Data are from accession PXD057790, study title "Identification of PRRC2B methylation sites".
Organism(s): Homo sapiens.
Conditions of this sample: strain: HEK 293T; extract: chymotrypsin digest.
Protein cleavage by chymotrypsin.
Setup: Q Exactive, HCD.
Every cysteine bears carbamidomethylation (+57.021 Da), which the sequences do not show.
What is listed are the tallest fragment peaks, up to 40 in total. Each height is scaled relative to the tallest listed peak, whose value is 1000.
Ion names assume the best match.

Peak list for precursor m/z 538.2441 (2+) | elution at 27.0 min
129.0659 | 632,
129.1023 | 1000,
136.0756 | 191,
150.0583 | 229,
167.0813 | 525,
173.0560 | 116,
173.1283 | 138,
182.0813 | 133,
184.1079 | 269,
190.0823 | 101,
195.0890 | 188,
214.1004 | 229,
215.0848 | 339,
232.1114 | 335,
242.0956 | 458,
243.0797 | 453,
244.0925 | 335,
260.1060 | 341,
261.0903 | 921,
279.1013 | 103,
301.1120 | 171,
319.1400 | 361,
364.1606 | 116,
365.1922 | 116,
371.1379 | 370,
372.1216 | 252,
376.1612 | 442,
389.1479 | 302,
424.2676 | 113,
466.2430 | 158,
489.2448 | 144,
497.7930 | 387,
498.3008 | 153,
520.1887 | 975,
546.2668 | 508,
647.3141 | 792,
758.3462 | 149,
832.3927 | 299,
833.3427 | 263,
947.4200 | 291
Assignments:
y1 +Y 182.08
y2 +H 319.14
y3 +G 376.16
y4 +L 489.24
y5 +G 546.27
y6 +T 647.31
y8 +GQ 832.39
y9 +D 947.42
b2 +GA 129.07
b3 +D 244.09
b4 +G 301.11
y7-NH3 758.35
internal GLGH 365.19
imm. Y 136.08
Suggested sequence: GADGQTGLGHY (99%)
PTMs: none | Formula: C45H66N14O17 | Theoretical neutral mass: 1074.4730 Da | Precursor error: +0.6 ppm | Protein's organism: Homo sapiens | Order not shown by the fragments: G1-A2